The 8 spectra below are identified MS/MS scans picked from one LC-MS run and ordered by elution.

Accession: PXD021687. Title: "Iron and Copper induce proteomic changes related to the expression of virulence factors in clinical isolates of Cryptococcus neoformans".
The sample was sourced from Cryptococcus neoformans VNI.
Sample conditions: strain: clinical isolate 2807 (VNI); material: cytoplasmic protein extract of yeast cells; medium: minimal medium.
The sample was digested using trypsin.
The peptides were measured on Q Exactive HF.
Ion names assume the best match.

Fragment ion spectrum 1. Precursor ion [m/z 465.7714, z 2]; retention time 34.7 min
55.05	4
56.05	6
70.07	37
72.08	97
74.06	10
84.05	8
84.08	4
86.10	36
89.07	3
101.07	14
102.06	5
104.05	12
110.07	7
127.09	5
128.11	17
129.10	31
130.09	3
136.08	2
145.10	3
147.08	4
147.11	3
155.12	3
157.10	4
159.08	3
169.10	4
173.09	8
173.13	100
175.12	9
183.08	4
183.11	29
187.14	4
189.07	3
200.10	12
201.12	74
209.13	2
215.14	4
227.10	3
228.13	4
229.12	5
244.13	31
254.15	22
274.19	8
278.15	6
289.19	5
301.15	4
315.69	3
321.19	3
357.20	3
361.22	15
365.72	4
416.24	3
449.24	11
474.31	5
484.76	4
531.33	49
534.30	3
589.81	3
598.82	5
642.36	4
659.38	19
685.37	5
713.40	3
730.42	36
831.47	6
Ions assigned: immonium V at 72.08, immonium T at 74.06, immonium Q-NH3 at 84.05, immonium L/I at 86.10, immonium Q at 101.07, int(TA-CO) at 145.10, int(TA) at 173.09, a2 at 173.13, y1 at 175.12, b2-H2O at 183.11, int(AQ) at 200.10, b2 at 201.12, b3-H2O at 254.15, y2 at 274.19, int(TAQ) at 301.15, y6-H2O 2+ at 321.19, y7-NH3 2+ at 357.20, y3 at 361.22, y7 2+ at 365.72, y8 2+ at 416.24, y4 at 474.31, y5 at 531.33, y6-NH3 at 642.36, y6 at 659.38, y7-NH3 at 713.40, y7 at 730.42, y8 at 831.47
Best candidate: VTAQGISVR
Match confidence: almost certain
Cleavages seen: 8 of 8

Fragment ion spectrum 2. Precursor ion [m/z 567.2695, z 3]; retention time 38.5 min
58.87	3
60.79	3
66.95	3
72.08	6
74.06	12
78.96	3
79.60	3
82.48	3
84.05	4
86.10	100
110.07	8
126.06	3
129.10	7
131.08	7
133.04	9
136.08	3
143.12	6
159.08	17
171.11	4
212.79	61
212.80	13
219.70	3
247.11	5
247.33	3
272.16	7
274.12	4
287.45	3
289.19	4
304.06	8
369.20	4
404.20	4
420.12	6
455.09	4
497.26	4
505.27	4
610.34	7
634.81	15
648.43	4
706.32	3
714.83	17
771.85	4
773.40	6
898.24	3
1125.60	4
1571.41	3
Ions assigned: immonium V at 72.08, a1 at 74.06, immonium Q-NH3 at 84.05, immonium L/I at 86.10, immonium H at 110.07, a2 at 131.08, immonium C(cam) at 133.04, immonium Y at 136.08, int(GI-CO) at 143.12, b2 at 159.08, int(GI) at 171.11, b3 at 272.16, int(IC(cam)) at 274.12, y3 at 369.20, int(C(cam)GSD) at 420.12, y4 at 497.26, y8 2+ at 505.27, y5 at 610.34, y11 2+ at 634.81, y12-NH3 2+ at 706.32, y12 2+ at 714.83, y6 at 773.40
Best candidate: TGIC(cam)GSDVHYLQHGR
Match confidence: almost certain
Cleavages seen: 8 of 14

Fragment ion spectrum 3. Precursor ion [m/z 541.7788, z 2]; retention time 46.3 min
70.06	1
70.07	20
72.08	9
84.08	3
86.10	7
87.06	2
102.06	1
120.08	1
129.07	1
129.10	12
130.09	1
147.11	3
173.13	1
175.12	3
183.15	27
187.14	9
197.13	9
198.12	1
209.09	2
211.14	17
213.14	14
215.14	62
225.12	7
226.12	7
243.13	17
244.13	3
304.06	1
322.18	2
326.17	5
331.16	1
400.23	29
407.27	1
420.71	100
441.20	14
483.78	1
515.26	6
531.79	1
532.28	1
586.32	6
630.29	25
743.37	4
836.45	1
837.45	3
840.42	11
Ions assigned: immonium P at 70.07, immonium L/I at 86.10, a1 at 102.06, y1 at 175.12, int(IP-CO) at 183.15, int(PQ-CO) at 198.12, int(IP) at 211.14, a2 at 215.14, b2-H2O at 225.12, int(PQ) at 226.12, b2 at 243.13, b3-H2O at 322.18, int(PID) at 326.17, y3 at 400.23, y7 2+ at 420.71, int(PIDD) at 441.20, y4 at 515.26, y5 at 630.29, y6 at 743.37, y7 at 840.42
Best candidate: EIPIDDPQR
Match confidence: almost certain
Cleavages seen: 6 of 8

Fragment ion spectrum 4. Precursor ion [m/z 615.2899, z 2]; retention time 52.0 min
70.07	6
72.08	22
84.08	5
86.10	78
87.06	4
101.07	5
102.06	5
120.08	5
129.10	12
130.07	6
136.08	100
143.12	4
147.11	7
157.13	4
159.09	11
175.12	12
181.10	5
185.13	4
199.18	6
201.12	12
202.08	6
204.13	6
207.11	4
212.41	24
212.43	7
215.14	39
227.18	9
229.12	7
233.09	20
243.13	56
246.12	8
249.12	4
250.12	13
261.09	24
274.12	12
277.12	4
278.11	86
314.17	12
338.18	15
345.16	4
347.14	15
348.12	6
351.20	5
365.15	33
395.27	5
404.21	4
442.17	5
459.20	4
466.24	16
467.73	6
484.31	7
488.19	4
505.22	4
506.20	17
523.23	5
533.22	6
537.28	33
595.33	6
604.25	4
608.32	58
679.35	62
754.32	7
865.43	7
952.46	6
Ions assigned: immonium N at 87.06, immonium Q at 101.07, immonium Y at 136.08, immonium W at 159.09, y1 at 175.12, int(NS) at 202.08, int(SW-CO) at 246.12, a2 at 250.12, b2-NH3 at 261.09, int(SW) at 274.12, b2 at 278.11, y2 at 338.18, int(SWA) at 345.16, b3-H2O at 347.14, b3-NH3 at 348.12, b3 at 365.15, int(NSWA) at 459.20, y3 at 466.24, y8-H2O 2+ at 467.73, b4-H2O at 533.22, y4 at 537.28, b5-H2O at 604.25, y5 at 608.32, y6 at 679.35, y7 at 865.43, y8 at 952.46
Best candidate: YNSWAAAQYR
Match confidence: almost certain
Cleavages seen: 8 of 9

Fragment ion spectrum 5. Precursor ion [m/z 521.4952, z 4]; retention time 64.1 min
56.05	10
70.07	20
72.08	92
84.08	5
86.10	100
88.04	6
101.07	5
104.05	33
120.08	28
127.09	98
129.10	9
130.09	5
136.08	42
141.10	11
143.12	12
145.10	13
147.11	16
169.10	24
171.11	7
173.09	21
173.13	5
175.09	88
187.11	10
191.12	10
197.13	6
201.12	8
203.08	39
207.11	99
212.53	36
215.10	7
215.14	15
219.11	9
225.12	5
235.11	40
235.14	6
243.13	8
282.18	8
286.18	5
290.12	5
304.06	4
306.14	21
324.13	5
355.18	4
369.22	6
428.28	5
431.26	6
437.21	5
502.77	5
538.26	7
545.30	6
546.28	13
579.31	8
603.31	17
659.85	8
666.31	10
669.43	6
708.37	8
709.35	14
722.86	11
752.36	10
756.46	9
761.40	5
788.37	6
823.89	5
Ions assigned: immonium P at 70.07, immonium K-NH3 at 84.08, immonium L/I at 86.10, immonium D at 88.04, immonium Q at 101.07, immonium M at 104.05, immonium F at 120.08, y1-H2O at 129.10, y1-NH3 at 130.09, immonium Y at 136.08, y1 at 147.11, a2 at 175.09, b2 at 203.08, b3 at 290.12, int(SFA) at 306.14, y5 at 579.31, y11 2+ at 666.31, y12 2+ at 722.86, y13 2+ at 788.37, y14 2+ at 823.89
Best candidate: AMSFAMLDEDHKQPTAYK
Match confidence: highly likely
Cleavages seen: 8 of 17

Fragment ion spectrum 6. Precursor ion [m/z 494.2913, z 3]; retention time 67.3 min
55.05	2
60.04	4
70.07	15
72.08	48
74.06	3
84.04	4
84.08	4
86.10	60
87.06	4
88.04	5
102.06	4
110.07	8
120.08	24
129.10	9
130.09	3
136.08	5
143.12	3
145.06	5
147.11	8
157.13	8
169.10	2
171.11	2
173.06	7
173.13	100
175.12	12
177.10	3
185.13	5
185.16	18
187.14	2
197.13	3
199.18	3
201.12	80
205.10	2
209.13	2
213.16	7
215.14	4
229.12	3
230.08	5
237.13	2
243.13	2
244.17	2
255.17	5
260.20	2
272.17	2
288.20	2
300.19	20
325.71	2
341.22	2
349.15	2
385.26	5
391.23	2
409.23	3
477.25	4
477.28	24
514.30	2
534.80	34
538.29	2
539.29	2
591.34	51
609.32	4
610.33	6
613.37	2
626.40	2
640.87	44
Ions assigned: a1 at 60.04, immonium P at 70.07, immonium V at 72.08, immonium Q-NH3 at 84.04, immonium L/I at 86.10, immonium N at 87.06, immonium D at 88.04, int(DG-CO) at 145.06, int(DG) at 173.06, a2 at 173.13, y1 at 175.12, int(LV-CO) at 185.16, b2 at 201.12, int(LV) at 213.16, int(ID) at 229.12, y2 at 288.20, b3 at 300.19, y8 2+ at 477.28, y9 2+ at 534.80, y10 2+ at 591.34, y5 at 626.40, y11 2+ at 640.87
Best candidate: SLVIDGNRPQLLR
Match confidence: almost certain
Cleavages seen: 7 of 12

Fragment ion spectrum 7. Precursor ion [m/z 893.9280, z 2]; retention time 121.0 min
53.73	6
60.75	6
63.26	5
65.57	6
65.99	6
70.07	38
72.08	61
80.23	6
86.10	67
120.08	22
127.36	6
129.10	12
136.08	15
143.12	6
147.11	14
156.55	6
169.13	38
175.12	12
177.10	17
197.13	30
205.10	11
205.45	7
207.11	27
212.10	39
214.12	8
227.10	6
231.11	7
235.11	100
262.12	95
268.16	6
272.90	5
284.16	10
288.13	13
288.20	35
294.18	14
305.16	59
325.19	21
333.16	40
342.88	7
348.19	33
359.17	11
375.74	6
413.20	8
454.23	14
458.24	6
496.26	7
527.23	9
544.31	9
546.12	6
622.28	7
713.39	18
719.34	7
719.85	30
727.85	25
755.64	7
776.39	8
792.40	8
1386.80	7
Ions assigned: immonium P at 70.07, immonium V at 72.08, immonium L/I at 86.10, immonium F at 120.08, y1-H2O at 129.10, immonium Y at 136.08, y1 at 147.11, a2 at 177.10, b2 at 205.10, b3 at 262.12, y2 at 294.18, a4 at 305.16, int(PNI) at 325.19, b4 at 333.16, int(PNIE) at 454.23, y4 at 496.26, b6-NH3 at 527.23, y13-NH3 2+ at 719.34, y13 2+ at 727.85
Best candidate: GFGAPNIEGYDVAAMFK
Match confidence: highly likely
Cleavages seen: 6 of 16

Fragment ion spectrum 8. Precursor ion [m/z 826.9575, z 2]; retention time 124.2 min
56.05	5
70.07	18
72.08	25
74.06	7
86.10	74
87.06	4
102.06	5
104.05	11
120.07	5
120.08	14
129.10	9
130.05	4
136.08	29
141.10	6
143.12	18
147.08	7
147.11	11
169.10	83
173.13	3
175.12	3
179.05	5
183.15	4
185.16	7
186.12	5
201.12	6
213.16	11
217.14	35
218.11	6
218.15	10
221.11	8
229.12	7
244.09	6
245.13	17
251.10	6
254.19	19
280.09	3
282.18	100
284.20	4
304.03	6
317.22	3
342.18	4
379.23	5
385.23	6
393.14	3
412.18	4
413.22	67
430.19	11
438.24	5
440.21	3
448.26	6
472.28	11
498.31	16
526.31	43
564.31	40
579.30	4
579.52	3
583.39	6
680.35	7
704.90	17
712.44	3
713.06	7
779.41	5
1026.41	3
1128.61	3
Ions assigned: immonium P at 70.07, immonium L/I at 86.10, immonium N at 87.06, immonium M at 104.05, immonium F at 120.08, y1-H2O at 129.10, int(PA-CO) at 141.10, y1 at 147.11, int(PA) at 169.10, int(SL-CO) at 173.13, int(SL) at 201.12, a2 at 217.14, int(ID) at 229.12, b2 at 245.13, int(IPA) at 282.18, b3 at 342.18, int(PAIP) at 379.23, a4 at 385.23, b4 at 413.22, y4 at 472.28, a5 at 498.31, b5 at 526.31, y10 2+ at 564.31, y13 2+ at 704.90
Best candidate: MIPAIPPFNSLPIDK
Match confidence: highly likely
Cleavages seen: 6 of 14
Likely interfering peptide: EADKDGDGMIDYNEFVTMMVAK, 3+, precursor 827.03. Ions: y2 at 218.15, y3 at 317.22, y4 at 448.26, y5 at 579.30, y6 at 680.35, y7 at 779.41